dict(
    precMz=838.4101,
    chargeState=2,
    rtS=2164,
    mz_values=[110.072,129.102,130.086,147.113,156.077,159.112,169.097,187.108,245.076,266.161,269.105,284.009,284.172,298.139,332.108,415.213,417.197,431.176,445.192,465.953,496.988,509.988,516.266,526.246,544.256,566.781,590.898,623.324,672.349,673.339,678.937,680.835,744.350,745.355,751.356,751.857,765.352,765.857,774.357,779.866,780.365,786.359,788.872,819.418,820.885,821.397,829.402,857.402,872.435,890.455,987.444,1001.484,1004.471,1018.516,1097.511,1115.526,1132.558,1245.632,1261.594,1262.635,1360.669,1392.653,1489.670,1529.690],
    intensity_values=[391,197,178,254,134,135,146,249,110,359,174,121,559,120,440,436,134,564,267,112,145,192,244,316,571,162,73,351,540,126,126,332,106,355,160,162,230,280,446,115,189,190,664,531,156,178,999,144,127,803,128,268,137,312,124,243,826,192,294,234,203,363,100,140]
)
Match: VSEDLNQAFKEMHK, probability 0.99
Modifications: none; Chemical formula: C72H114N20O24S; Monoisotopic mass: 1674.8036 Da; Error: +1.2 ppm; Bonds covered: 13 of 13; Protein: Cullin-5 (CUL5, Q93034); Position in protein: 502-515; Observed mass: 1674.806 Da
Ion assignments: {"imm(H)": 110.072, "y1-H2O": 129.102, "y1-NH3": 130.086, "y1": 147.113, "a2": 159.112, "b2-H2O": 169.097, "b2": 187.108, "internal-ED": 245.076, "y2-H2O": 266.161, "internal-MH": 269.105, "y2": 284.172, "b3-H2O": 298.139, "internal-SED": 332.108, "y3": 415.213, "b4": 431.176, "internal-SEDL": 445.192, "a5": 516.266, "b5-H2O": 526.246, "b5": 544.256, "b10^2+": 566.781, "y10^2+": 623.324, "y5": 672.349, "y11^2+": 680.835, "y12^2+": 745.355, "b13^2+": 765.352, "b13^2+ isotope": 765.857, "y13-H2O^2+": 779.866, "y13-NH3^2+": 780.365, "b7": 786.359, "y13^2+": 788.872, "y6": 819.418, "precursor-H2O^2+": 829.402, "b8": 857.402, "y7-H2O": 872.435, "y7": 890.455, "b9-NH3": 987.444, "y8-NH3": 1001.484, "b9": 1004.471, "y8": 1018.516, "b10-NH3": 1115.526, "b10": 1132.558, "y10": 1245.632, "b11": 1261.594, "y11": 1360.669, "b12": 1392.653, "b13": 1529.690}

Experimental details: Sample from Homo sapiens. The proteins underwent trypsin digestion. The fragments were produced by HCD.